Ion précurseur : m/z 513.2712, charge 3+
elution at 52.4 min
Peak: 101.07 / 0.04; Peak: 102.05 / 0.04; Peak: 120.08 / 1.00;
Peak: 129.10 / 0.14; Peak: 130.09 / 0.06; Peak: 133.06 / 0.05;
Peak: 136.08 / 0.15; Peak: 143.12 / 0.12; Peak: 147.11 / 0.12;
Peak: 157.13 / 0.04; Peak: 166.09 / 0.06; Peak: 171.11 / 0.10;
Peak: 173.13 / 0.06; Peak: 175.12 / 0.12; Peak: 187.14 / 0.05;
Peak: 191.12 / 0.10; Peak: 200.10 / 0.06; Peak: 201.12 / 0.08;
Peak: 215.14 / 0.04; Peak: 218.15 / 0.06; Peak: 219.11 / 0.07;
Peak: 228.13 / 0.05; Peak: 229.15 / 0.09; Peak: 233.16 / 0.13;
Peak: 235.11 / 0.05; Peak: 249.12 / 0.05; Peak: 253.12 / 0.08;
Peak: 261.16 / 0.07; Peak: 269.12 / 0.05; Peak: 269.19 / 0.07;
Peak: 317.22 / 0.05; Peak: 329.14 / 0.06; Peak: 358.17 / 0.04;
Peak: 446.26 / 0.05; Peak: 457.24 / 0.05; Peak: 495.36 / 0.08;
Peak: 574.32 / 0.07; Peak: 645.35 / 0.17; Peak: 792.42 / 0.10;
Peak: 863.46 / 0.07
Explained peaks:
ion	m/z
y1	147.11
y2	218.15
y3	317.22
y4	446.26
y5	574.32
y6	645.35
y7	792.42
y8	863.46
b2	171.11
b3	228.13
b6	457.24
y1-H2O	129.10
y1-NH3	130.09
y2-NH3	201.12
a2	143.12
AF-CO internal	191.12
AQ internal	200.10
AF internal	219.11
AQE internal	329.14
immonium Q	101.07
immonium E	102.05
immonium F	120.08
Possible peptides:
- VAGASAFAAFAQEVAK [very high, 99%]
PTMs: none; Molecular formula: C70H108N18O21; Intensity explained: 67%; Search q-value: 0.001; Measured neutral mass: 1536.792 Da; Stretches of unproven order: V1-A2, A4-A6, F7-A8

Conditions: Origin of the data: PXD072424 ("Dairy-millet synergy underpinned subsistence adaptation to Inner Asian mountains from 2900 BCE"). Enzymatic digestion was performed using trypsin. Recorded on Q Exactive HF.